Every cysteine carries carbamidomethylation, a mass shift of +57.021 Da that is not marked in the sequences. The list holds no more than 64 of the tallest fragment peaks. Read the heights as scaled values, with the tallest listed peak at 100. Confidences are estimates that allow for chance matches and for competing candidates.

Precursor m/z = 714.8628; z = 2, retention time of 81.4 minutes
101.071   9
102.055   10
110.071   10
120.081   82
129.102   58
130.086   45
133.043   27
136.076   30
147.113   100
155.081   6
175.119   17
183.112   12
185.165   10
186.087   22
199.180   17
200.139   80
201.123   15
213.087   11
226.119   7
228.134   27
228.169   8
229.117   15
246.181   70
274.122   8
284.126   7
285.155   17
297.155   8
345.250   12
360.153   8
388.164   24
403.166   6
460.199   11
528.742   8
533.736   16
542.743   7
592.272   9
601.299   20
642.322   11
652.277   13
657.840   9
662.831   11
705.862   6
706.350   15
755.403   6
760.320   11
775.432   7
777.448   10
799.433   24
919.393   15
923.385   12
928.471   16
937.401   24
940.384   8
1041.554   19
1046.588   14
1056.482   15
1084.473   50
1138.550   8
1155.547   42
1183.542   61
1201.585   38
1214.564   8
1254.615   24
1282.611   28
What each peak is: {"y1": 147.113, "y2": 246.181, "y3": 345.250, "y7": 777.448, "y8": 928.471, "y9": 1041.554, "y10": 1201.585, "y10 2+": 601.299, "y11 2+": 657.840, "b2": 228.134, "b3": 388.164, "b5": 652.277, "b8": 937.401, "b9": 1084.473, "b10": 1183.542, "b11": 1282.611, "y1-H2O": 129.102, "y1-NH3": 130.086, "y2-H2O": 228.169, "b8-H2O": 919.393, "a2": 200.139, "a9": 1056.482, "a10": 1155.547, "a11": 1254.615, "parent-H2O 2+": 705.862, "parent-NH3 2+": 706.350, "int(LC)": 274.122, "imm. F": 120.081, "imm. C(cam)": 133.043}
Possible peptides:
1. NLCLEPTSFVVK with a sodium ion in place of a proton (+21.982 Da); the site is not settled - 0.90
From protein: 33 kDa subunit of oxygen evolving system of photosystem II (AXG93_4295s1910, A0A176WD99) | Residues: 132-143 | Species: Marchantia polymorpha

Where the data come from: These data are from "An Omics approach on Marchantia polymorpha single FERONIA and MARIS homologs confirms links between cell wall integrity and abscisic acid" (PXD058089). Origin (species): Marchantia polymorpha. Conditions of this sample: run type: fraction series; material: thallus with rhizoids; pooled conditions: Tak-1, Tak-2, Mpfer-1, Mpmri-1; extract: strong cation exchange fractionation; fraction: SCX fraction 7. Proteins were cut into peptides with trypsin. Mass spectrometer: Q Exactive Plus. Fragmentation method: HCD.